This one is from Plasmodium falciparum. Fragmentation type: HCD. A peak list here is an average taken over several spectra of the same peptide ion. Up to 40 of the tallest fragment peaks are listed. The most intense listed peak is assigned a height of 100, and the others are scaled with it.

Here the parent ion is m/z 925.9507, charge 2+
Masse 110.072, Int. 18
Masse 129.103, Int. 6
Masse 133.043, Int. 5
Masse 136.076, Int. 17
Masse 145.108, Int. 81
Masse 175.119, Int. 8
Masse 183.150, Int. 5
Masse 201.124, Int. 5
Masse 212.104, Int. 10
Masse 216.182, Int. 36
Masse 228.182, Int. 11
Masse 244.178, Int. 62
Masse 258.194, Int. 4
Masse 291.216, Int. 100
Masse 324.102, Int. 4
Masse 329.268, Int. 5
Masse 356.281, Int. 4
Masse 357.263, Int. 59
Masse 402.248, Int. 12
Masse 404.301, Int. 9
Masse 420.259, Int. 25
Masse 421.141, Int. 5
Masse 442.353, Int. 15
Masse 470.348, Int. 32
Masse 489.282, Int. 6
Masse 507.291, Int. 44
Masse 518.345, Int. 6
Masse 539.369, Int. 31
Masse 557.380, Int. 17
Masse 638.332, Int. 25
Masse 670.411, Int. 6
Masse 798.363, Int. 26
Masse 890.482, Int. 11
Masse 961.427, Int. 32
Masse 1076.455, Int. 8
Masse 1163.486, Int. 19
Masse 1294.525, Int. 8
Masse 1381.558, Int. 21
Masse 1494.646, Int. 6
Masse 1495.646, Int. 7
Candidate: [iTRAQ4plex]-VLLSMSDYC[Carbamidomethyl]MSEK[iTRAQ4plex] (confidence 99%)
Modifications: an iTRAQ 4-plex tag on the N-terminus, carbamidomethylation on C9 and an iTRAQ 4-plex tag on K13; Molecular formula: C73[13C]6H131N17[15N]2O25S3; Matched intensity: 90%; Residues whose order the peaks leave open: none
Interpreted peaks:
m/z 133.043: immonium C(cam)
m/z 136.076: immonium Y
m/z 145.108: tag ion
m/z 201.124: int(LS)
m/z 216.182: a1
m/z 244.178: b1
m/z 291.216: y1
m/z 324.102: int(YC[Carbamidomethyl])
m/z 329.268: a2
m/z 357.263: b2
m/z 402.248: y2-H2O
m/z 420.259: y2
m/z 421.141: int(SMSD)
m/z 442.353: a3
m/z 470.348: b3
m/z 489.282: y3-H2O
m/z 507.291: y3
m/z 539.369: b4-H2O
m/z 557.380: b4
m/z 638.332: y4
m/z 670.411: b5-H2O
m/z 798.363: y5
m/z 890.482: b7
m/z 961.427: y6
m/z 1076.455: y7
m/z 1163.486: y8
m/z 1294.525: y9
m/z 1381.558: y10
m/z 1494.646: y11
m/z 1495.646: y11 13C